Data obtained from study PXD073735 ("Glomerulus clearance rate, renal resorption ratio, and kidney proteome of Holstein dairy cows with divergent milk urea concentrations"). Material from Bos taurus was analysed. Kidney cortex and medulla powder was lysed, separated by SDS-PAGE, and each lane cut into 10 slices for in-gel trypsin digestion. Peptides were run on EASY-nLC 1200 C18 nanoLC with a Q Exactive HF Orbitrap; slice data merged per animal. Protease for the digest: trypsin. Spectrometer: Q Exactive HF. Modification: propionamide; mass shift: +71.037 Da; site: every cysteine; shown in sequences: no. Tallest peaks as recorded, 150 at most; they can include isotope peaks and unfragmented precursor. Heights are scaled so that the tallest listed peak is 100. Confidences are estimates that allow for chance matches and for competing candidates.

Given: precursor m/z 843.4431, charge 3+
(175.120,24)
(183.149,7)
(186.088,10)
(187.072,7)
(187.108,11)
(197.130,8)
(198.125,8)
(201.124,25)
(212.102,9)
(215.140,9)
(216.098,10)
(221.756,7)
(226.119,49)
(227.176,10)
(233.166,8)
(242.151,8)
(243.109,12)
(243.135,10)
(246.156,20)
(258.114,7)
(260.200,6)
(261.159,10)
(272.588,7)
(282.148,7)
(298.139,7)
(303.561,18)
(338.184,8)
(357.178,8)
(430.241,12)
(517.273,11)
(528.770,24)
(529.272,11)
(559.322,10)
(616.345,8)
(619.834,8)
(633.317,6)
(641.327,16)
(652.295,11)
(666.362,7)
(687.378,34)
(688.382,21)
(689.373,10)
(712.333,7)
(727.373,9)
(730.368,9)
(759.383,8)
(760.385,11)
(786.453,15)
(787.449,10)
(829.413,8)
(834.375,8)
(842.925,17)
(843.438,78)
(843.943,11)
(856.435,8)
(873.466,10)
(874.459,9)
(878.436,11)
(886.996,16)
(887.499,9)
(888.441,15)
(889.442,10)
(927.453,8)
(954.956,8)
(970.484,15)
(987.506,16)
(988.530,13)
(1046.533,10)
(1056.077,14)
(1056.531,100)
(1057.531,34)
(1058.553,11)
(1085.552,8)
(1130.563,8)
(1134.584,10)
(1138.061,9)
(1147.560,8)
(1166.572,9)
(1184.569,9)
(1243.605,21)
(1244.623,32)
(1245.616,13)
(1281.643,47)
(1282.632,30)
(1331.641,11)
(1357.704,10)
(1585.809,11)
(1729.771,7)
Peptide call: FILNALGEEFIPQPAEELSPASR
P(correct): 99%
Molecular formula: C115H178N28O36
Precursor error: +4.6 ppm
Bonds covered: 10 of 22
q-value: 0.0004
Protein match: Valine--tRNA ligase, mitochondrial (VARS2, F1N6L1)
Position in protein: 836-858
Species: Bos taurus
Precursor neutral mass: 2527.307 Da
Fragment annotation: 175.12 [y1+], 233.17 [a2+], 242.15 [int ALG], 261.16 [b2+], 298.14 [int PAE], 430.24 [y4+], 517.27 [y5+], 528.77 [y10++], 529.27 [y10++ isotope], 559.32 [b5+], 641.33 [y12++], 652.30 [int PQPAEE], 843.44 [parent+++], 888.44 [y8+], 889.44 [y8+ isotope], 970.48 [b9-NH3+], 987.51 [b9+], 1056.53 [y10+], 1057.53 [y10+ isotope], 1134.58 [b10+], 1166.57 [y11-H2O+], 1281.64 [y12+]